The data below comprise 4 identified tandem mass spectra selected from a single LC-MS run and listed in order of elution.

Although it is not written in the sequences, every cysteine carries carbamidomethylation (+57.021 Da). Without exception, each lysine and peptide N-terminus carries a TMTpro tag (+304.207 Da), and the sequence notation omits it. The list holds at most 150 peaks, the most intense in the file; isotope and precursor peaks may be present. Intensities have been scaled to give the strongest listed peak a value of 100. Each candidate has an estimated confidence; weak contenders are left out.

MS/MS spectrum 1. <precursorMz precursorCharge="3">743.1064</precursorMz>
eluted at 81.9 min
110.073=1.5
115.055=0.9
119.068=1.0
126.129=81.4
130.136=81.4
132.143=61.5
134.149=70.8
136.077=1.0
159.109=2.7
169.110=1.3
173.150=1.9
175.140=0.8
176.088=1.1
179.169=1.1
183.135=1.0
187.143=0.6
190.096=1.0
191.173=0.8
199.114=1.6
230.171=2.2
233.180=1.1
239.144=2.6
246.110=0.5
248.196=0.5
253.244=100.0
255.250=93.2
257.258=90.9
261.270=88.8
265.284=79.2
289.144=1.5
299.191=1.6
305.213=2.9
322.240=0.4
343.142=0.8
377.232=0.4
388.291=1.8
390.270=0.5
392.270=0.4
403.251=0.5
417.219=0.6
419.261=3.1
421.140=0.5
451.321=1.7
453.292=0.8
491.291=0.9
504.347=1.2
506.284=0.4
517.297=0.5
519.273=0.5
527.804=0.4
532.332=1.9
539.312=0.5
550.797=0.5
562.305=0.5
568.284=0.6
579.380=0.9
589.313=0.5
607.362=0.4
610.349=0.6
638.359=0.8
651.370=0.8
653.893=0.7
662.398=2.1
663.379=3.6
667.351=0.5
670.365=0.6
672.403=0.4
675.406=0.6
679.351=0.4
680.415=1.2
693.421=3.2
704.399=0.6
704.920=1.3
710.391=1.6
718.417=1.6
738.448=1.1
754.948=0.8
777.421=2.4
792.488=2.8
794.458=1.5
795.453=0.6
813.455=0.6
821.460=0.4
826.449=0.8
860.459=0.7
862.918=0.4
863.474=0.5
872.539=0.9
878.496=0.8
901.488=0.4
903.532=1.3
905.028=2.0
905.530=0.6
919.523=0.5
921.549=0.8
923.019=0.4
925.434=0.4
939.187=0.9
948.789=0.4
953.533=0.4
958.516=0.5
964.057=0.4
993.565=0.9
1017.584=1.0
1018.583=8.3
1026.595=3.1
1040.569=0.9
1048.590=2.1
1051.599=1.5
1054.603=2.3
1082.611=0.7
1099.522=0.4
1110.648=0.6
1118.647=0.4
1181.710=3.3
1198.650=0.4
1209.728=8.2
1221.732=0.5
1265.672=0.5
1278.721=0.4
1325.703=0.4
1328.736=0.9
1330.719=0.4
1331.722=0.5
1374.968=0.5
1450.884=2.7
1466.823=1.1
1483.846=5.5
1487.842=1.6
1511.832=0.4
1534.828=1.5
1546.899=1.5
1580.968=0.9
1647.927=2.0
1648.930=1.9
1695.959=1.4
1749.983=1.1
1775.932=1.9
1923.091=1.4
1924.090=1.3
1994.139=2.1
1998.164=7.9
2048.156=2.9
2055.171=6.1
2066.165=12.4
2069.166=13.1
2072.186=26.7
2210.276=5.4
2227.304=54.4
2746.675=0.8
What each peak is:
* 126.13 = reporter ion
* 130.14 = reporter ion
* 132.14 = reporter ion
* 134.15 = reporter ion
* 305.21 = tag ion
* 419.26 = b1
* 451.32 = y1
* 504.35 = a2
* 532.33 = b2
* 579.38 = y2
* 653.89 = b6++
* 663.38 = b3
* 675.41 = y3-H2O
* 693.42 = y3
* 718.42 = b7++
* 777.42 = b4
* 792.49 = y4
* 903.53 = y5-H2O
* 905.03 = y10++
* 905.53 = y10++ M+1
* 1018.58 = y6
* 1209.73 = b5
* 1450.88 = y7
* 1546.90 = y8-H2O
* 1695.96 = y9
* 2227.30 = prec
Proposed sequence: NIMNKPEVNQK
Confidence in the match: 90%

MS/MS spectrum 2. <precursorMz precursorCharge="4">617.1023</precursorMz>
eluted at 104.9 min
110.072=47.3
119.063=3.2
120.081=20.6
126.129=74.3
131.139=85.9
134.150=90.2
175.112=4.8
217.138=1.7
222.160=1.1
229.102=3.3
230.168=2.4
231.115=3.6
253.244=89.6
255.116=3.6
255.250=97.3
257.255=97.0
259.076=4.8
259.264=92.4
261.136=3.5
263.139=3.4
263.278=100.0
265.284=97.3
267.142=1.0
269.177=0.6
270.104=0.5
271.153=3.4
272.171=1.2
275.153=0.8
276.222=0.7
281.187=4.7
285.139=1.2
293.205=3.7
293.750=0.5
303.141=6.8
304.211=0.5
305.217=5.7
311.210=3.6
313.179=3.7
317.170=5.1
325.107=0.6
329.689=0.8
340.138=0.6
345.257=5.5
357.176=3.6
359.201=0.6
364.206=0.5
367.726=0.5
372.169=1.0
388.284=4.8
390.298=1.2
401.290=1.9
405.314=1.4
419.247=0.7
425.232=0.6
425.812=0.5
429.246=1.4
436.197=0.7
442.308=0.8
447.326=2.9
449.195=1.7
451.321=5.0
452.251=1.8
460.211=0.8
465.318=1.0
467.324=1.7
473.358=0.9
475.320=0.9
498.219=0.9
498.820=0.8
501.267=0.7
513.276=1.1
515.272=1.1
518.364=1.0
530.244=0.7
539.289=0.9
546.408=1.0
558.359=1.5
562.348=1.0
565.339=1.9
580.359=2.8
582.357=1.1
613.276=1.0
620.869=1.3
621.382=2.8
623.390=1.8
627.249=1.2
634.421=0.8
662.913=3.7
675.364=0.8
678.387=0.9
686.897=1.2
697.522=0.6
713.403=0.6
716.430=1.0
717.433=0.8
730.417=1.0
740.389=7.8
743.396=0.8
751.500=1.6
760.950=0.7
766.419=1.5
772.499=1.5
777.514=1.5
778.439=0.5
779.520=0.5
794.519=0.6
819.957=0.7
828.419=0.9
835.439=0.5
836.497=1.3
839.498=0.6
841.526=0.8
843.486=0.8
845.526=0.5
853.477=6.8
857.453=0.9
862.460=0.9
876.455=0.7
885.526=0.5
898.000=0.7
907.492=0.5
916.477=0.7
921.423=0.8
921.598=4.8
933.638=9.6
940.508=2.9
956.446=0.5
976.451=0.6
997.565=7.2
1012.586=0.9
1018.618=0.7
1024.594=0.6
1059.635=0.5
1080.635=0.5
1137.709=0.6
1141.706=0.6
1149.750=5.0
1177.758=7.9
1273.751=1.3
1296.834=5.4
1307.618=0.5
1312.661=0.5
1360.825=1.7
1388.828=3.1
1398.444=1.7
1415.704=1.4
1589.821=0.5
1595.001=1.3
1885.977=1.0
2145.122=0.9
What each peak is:
* 110.07 = immonium H
* 120.08 = immonium F
* 126.13 = reporter ion
* 131.14 = reporter ion
* 134.15 = reporter ion
* 305.22 = tag ion
* 451.32 = y1
* 452.25 = b1
* 539.29 = y6++
* 562.35 = y2-H2O
* 565.34 = b2
* 580.36 = y2
* 621.38 = b5++
* 740.39 = y3
* 853.48 = y4
* 933.64 = b3-CH4SO
* 940.51 = y5
* 1177.76 = b5-CH4SO
* 1360.83 = a6
* 1388.83 = b6
Proposed sequence: M(ox)IKPFFHSLCEK
Confidence in the match: 90%

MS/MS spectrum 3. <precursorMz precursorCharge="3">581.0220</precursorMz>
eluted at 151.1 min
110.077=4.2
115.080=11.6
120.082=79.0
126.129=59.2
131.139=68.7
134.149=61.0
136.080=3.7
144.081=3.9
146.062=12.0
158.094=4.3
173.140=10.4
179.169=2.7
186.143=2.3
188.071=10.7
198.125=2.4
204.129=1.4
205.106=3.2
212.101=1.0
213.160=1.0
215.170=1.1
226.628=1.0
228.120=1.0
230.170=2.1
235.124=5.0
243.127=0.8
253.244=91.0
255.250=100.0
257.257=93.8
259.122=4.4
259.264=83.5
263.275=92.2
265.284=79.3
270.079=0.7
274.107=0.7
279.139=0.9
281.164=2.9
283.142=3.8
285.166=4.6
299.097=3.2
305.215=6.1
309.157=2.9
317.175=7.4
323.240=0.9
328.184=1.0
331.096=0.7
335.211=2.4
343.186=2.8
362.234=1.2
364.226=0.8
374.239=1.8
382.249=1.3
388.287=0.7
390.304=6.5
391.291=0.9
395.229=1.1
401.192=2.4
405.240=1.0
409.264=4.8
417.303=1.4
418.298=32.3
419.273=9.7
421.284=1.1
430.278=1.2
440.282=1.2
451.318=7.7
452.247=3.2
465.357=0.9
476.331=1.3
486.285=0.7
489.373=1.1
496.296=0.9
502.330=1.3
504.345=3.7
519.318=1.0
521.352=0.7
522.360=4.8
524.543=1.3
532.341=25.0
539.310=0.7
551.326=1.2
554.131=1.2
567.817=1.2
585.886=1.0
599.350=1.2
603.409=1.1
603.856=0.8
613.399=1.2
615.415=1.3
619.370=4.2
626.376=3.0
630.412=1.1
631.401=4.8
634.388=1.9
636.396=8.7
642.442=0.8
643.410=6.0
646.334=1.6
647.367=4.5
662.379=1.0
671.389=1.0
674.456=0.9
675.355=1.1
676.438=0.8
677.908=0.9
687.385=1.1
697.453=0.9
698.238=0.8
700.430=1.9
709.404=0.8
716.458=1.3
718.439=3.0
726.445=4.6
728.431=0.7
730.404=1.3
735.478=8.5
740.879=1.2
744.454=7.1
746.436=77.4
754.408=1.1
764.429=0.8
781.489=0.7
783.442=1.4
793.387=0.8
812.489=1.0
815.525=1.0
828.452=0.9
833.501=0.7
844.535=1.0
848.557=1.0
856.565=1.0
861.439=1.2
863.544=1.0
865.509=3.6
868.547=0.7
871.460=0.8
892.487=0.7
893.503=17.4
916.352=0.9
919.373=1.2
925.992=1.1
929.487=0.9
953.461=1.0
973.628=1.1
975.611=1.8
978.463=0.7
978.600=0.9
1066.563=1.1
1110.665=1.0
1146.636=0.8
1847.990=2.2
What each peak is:
* 120.08 = immonium F
* 126.13 = reporter ion
* 131.14 = reporter ion
* 134.15 = reporter ion
* 305.22 = tag ion
* 328.18 = internal LVD
* 451.32 = y1
* 504.35 = a2
* 522.36 = y2
* 532.34 = b2
* 603.41 = a3
* 613.40 = b3-H2O
* 619.37 = y3-NH3
* 631.40 = b3
* 636.40 = y3
* 718.44 = y4-NH3
* 728.43 = b4-H2O
* 735.48 = y4
* 746.44 = b4
* 848.56 = y5
* 865.51 = a5
* 893.50 = b5
* 978.60 = y6-NH3
* 1110.67 = y7
Proposed sequence: NLVDFIVNAK
Confidence in the match: 90%
Could also be: LNVDFIVNAK, 5%

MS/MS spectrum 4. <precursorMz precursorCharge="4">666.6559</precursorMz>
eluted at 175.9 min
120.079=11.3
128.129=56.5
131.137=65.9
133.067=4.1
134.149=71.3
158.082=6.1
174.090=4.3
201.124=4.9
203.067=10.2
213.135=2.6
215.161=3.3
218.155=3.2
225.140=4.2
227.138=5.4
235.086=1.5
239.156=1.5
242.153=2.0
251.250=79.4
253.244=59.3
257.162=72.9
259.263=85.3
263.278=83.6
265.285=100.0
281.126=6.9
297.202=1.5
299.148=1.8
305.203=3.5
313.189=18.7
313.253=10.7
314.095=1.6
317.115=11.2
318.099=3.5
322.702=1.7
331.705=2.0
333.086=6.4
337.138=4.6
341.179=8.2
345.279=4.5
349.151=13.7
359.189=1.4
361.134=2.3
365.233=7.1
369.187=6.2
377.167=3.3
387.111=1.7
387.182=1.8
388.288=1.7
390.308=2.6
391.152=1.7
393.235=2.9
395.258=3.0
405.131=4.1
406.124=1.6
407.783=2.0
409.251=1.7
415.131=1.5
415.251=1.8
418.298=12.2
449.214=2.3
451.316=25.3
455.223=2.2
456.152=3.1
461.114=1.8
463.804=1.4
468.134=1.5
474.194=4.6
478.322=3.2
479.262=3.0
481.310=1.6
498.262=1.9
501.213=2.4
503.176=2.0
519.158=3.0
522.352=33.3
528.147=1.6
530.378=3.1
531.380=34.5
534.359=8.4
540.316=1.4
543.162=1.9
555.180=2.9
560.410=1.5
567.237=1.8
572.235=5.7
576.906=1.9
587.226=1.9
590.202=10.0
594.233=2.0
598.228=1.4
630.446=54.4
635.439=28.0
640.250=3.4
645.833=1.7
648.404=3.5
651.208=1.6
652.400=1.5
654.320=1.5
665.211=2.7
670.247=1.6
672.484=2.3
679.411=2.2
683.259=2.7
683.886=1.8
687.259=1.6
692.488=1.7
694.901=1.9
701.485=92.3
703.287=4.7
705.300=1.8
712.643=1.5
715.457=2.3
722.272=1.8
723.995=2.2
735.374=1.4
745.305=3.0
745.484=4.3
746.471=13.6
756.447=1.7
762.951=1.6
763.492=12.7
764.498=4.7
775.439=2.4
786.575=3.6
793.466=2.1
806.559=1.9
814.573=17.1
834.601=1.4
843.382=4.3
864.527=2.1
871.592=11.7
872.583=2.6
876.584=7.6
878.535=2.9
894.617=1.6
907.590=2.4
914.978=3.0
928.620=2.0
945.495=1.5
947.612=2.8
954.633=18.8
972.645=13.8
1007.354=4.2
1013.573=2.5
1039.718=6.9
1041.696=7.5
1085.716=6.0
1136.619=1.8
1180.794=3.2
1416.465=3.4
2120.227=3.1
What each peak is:
* 128.13 = reporter ion
* 131.14 = reporter ion
* 134.15 = reporter ion
* 390.31 = a1
* 415.25 = internal TLIS
* 418.30 = b1
* 451.32 = y1
* 522.35 = y2
* 531.38 = b2
* 630.45 = b3
* 635.44 = y3
* 701.49 = b4
* 745.48 = y4-H2O
* 746.47 = y4-NH3
* 763.49 = y4
* 764.50 = y4 M+1
* 786.58 = a5
* 814.57 = b5
* 871.59 = b6
* 876.58 = y5
* 947.61 = y6
* 954.63 = b7-H2O
* 972.65 = b7
* 1085.72 = b8
* 1180.79 = b9-H2O
Proposed sequence: LLVALGTLISDDSNAIQLAK
Confidence in the match: 90%

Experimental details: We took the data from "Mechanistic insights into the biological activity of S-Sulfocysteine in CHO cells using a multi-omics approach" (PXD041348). organism=Cricetulus griseus. Sample details: run type: fraction series; strain: CHO-K1 GS; material: cells; extract: tryptic peptides, high pH reversed-phase fraction; fraction: fraction 4. Proteolytic enzyme: trypsin. The mass spectrometer was timsTOF Pro.